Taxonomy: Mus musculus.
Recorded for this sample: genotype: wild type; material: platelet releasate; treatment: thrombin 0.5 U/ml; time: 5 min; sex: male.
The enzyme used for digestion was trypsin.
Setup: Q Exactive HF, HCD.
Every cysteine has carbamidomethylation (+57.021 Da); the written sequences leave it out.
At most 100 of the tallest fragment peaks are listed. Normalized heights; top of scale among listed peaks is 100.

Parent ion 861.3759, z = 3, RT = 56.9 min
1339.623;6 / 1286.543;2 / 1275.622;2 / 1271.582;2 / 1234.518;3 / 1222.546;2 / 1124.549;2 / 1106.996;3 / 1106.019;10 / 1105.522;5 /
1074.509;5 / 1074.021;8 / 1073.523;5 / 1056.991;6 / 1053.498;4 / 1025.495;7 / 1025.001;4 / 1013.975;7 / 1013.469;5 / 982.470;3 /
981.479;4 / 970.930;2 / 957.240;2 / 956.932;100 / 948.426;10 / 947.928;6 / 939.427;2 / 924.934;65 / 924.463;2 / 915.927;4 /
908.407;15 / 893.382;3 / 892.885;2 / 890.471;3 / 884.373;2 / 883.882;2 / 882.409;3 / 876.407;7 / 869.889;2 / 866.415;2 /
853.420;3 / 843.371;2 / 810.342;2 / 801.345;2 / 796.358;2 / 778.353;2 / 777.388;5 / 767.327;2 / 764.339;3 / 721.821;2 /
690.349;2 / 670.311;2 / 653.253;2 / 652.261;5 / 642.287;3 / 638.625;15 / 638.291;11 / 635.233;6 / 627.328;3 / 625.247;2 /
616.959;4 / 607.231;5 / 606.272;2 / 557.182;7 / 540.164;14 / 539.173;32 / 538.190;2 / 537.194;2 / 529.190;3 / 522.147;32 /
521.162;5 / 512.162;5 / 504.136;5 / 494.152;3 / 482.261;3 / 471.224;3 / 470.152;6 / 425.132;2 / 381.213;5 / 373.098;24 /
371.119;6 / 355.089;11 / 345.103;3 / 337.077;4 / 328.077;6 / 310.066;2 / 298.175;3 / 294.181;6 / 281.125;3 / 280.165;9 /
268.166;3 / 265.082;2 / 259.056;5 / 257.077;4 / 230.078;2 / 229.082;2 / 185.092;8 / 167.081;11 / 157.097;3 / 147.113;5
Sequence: (fo)-DDNPSLPPFERPEAEAM(ox)CTSFK (confidence 80%)
Fragment assignments: y1 at 147.11, y2 at 294.18, y3 at 381.21, y4 at 482.26, y5 at 642.29, y11 at 1286.54, y12++ at 721.82, y15++ at 908.41, y16++ at 956.93, y17++ at 1013.47, y18++ at 1056.99, y19++ at 1105.52, b2 at 259.06, b3 at 373.10, b4 at 470.15, b5 at 557.18, b7 at 767.33, b17++ at 970.93, y11-CH4SO at 1222.55, y15-CH4SO++ at 876.41, y16-CH4SO++ at 924.93, y16-H2O++ at 947.93, y16-NH3++ at 948.43, y17-CH4SO++ at 981.48, y19-CH4SO++ at 1073.52, b3-H2O at 355.09, b5-H2O at 539.17, b5-NH3 at 540.16, b6-H2O at 652.26, a3 at 345.10, a5 at 529.19, internal PS-CO at 157.10, internal PS-H2O at 167.08, internal PS at 185.09, internal DN at 230.08, internal PSL-H2O at 280.17, internal PSL at 298.18, internal PPFE at 471.22, internal PPFER at 627.33, y17++ 13C at 1013.98, y19-CH4SO++ 13C at 1074.02, y19++ 13C at 1106.02